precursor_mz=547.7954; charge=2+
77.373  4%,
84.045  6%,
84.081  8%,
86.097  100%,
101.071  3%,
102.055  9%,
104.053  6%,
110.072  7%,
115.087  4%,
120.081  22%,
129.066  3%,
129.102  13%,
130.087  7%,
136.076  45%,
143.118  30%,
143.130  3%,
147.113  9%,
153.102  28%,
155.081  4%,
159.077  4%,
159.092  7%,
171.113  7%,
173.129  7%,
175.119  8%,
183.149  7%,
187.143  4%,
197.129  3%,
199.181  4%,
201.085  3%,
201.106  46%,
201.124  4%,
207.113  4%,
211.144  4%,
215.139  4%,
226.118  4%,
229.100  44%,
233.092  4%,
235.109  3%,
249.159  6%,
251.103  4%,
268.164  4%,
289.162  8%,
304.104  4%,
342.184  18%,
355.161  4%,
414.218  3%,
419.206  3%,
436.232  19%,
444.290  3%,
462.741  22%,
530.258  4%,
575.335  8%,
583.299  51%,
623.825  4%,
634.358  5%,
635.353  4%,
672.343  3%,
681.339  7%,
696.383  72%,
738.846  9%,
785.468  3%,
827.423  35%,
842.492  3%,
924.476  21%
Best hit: GLPMLFFGGR (0.99)
Modified residues: none
Molecular formula: C52H79N13O11S
Precursor error: +1.8 ppm
Explained intensity: 69%
Precursor neutral mass: 1093.576 Da
Residues the ladder does not order: G1-L2
Marked peaks: 86.097 -> L/I immonium | 104.053 -> M immonium | 120.081 -> F immonium | 143.118 -> a2 | 153.102 -> b2-18 | 171.113 -> b2 | 175.119 -> y1 | 183.149 -> internal-LP-28 | 201.106 -> internal-PM-28 | 211.144 -> internal-LP | 229.100 -> internal-PM | 268.164 -> b3 | 289.162 -> y3 | 342.184 -> internal-LPM | 414.218 -> y7^2 | 419.206 -> y4-17 | 436.232 -> y4 | 462.741 -> y8^2 | 583.299 -> y5 | 696.383 -> y6 | 827.423 -> y7 | 924.476 -> y8

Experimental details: The sample was prepared from Maribacter sp. MAR_2009_72. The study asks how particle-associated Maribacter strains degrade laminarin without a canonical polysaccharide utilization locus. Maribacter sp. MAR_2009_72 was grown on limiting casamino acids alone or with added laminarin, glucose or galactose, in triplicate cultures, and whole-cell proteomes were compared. Enzymatic digestion was performed using trypsin. MS2 spectra: HCD, acquired on Q Exactive HF.